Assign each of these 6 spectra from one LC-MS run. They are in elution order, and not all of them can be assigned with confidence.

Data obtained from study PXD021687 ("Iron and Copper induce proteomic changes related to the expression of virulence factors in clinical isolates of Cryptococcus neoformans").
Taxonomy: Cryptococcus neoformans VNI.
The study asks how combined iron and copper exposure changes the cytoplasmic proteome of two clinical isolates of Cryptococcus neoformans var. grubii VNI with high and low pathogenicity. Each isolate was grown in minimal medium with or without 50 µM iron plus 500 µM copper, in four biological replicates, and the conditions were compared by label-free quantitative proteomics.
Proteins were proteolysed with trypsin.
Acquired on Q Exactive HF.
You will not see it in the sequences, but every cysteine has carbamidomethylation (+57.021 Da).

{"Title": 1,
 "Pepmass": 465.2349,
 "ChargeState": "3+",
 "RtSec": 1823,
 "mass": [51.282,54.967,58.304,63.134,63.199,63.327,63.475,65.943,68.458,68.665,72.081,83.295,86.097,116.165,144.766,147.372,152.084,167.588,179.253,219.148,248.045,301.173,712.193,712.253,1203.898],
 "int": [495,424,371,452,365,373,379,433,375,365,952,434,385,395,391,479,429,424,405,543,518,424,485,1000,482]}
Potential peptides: none found

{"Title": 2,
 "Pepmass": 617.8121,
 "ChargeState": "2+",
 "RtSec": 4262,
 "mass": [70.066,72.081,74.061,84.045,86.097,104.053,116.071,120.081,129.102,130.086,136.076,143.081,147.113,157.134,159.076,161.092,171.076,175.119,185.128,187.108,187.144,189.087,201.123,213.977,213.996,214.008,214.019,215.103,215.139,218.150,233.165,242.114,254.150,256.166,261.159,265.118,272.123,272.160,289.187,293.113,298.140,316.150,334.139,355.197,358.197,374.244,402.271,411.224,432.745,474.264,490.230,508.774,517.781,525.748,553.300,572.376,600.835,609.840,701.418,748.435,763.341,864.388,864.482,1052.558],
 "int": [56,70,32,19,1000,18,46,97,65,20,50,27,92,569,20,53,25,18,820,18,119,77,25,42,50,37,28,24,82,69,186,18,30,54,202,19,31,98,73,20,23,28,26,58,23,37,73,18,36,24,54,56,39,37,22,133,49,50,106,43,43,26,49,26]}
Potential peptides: no confident match

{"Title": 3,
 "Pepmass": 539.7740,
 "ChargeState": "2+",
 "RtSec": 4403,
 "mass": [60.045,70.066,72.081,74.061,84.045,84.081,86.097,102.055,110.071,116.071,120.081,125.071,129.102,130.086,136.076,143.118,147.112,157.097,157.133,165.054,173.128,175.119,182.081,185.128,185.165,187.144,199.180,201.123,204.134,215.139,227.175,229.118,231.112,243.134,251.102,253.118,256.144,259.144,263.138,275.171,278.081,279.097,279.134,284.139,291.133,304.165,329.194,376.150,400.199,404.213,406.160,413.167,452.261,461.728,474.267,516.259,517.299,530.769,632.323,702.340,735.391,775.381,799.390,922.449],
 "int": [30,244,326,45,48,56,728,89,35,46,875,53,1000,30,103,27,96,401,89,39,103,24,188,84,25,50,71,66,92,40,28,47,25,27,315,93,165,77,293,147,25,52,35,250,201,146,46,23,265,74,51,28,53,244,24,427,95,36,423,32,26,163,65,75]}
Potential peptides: unassigned

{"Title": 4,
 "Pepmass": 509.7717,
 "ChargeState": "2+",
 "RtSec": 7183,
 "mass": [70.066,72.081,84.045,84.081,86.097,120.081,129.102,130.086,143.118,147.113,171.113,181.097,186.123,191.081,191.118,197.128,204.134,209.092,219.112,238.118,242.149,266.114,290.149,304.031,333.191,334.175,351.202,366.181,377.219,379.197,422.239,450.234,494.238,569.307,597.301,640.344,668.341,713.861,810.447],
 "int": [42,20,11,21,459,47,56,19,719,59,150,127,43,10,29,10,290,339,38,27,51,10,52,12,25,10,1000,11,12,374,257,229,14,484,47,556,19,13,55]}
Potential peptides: none found

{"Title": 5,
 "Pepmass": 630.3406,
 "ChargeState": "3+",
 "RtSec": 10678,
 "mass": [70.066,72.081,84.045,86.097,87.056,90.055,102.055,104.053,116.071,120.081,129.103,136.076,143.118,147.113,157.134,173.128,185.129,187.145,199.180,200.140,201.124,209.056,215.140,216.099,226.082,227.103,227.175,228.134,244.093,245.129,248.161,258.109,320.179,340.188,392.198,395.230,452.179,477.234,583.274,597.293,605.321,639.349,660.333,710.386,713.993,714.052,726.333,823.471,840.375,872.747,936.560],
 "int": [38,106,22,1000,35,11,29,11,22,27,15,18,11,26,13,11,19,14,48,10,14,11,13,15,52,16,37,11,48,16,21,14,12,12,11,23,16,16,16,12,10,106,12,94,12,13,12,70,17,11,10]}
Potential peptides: unknown

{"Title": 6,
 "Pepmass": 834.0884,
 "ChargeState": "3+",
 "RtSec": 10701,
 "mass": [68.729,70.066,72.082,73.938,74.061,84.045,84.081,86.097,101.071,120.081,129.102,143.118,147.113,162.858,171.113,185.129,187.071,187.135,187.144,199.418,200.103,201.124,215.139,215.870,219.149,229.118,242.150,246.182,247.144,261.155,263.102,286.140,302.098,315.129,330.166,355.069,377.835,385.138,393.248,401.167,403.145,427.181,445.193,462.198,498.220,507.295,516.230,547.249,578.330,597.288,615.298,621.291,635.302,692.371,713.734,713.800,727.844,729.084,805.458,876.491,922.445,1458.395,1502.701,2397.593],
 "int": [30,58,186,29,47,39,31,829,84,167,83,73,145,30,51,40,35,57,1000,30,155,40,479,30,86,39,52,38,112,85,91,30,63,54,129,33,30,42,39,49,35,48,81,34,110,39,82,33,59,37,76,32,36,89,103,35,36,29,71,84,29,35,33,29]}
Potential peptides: unknown